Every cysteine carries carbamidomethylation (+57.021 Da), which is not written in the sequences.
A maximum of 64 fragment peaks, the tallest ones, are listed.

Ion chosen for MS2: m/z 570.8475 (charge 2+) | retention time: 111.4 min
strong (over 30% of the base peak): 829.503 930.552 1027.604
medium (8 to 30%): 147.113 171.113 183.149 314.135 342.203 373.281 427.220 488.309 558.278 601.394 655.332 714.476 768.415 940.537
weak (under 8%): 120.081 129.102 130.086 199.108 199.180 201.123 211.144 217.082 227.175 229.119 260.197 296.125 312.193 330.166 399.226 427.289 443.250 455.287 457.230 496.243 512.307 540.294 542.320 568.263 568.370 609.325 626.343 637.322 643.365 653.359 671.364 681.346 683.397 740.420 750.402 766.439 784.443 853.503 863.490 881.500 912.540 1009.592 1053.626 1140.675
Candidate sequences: unassigned
Neutral mass: 1139.680 Da

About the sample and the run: Sample conditions: organism: Cuerna striata; material: spermatostyles (pooled from several males); extract: SDS-PAGE gel slice, in-gel tryptic digest; fraction: gel slice 2. Cleavage enzyme: trypsin. Which instrument? Orbitrap Fusion Lumos.